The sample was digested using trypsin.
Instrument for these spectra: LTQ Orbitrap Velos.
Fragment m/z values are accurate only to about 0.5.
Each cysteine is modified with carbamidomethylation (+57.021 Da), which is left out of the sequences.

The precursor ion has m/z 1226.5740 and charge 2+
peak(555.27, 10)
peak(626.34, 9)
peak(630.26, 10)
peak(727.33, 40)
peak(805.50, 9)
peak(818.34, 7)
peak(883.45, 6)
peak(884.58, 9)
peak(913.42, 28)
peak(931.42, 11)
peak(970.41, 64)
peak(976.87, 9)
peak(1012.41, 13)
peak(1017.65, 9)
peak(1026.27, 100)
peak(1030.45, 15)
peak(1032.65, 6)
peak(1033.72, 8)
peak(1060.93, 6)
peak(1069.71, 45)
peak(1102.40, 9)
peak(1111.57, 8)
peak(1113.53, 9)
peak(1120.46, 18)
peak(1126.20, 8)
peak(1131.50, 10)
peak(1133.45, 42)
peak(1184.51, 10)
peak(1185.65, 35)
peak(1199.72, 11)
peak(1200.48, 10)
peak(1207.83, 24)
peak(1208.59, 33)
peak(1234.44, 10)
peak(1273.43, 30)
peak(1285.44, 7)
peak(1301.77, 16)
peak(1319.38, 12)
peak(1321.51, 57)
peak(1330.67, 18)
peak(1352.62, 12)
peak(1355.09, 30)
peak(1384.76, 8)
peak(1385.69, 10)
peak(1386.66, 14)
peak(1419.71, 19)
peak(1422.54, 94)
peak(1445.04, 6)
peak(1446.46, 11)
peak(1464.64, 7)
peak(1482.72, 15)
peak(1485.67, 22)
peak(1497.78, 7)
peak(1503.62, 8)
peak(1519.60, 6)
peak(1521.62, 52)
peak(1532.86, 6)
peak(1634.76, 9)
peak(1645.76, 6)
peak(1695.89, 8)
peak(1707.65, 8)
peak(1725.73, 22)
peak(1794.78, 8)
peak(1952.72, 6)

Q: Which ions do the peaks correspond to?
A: 555.27 = y4; 626.34 = y5; 630.26 = a6; 727.33 = y6; 818.34 = b7; 913.42 = y7 or b8-18; 931.42 = b8; 970.41 = y8; 1012.41 = b9-18; 1026.27 = y17^2; 1030.45 = b9; 1060.93 = y18-18^2; 1069.71 = y18^2; 1111.57 = y19-18^2; 1113.53 = b10-18; 1120.46 = y19^2; 1131.50 = b10; 1133.45 = y9; 1234.44 = y10; 1321.51 = y11; 1422.54 = y12; 1464.64 = b13-18; 1482.72 = b13; 1503.62 = y13-18; 1521.62 = y13; 1634.76 = y14; 1707.65 = b15-18; 1725.73 = b15; 1794.78 = y15

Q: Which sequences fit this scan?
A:
* LVTSPCCIVTSTYGWTANMER[Label:13C(6)] 99%

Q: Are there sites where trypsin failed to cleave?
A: Missed cleavages: none.